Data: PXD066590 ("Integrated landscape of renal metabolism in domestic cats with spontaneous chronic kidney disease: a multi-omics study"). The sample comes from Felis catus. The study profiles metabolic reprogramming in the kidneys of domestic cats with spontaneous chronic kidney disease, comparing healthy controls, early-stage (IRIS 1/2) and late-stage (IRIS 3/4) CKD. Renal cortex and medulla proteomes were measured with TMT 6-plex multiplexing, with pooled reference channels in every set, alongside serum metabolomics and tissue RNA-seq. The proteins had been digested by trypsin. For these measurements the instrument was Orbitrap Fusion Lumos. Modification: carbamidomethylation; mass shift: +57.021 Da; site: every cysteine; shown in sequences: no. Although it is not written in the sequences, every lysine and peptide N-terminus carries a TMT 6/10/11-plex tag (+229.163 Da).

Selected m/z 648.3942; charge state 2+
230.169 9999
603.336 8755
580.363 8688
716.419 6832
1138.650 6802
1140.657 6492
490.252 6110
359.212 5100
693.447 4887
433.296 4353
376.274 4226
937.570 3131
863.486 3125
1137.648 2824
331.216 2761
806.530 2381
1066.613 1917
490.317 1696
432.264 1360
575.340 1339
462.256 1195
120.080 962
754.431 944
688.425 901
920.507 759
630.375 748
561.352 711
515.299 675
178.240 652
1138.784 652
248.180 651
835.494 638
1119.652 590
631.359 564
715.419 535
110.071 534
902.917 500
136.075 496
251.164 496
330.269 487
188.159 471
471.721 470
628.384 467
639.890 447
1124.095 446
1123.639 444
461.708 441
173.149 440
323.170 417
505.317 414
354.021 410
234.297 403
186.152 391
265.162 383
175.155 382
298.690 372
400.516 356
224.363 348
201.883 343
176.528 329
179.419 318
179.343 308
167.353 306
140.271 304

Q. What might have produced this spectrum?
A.
1) EMLIFGK	0.99

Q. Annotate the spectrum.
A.
376.274  y1
433.296  y2
580.363  y3
693.447  y4
806.530  y5
937.570  y6
359.212  b1
490.252  b2
603.336  b3
716.419  b4
863.486  b5
920.507  b6
331.216  a1
462.256  a2
575.340  a3
688.425  a4
835.494  a5
120.080  imm(F)
230.169  tag ion

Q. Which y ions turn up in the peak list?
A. y1, y2, y3, y4, y5 and y6.

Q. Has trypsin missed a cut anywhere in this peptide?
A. No, none.

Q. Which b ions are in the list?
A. b1, b2, b3, b4, b5 and b6.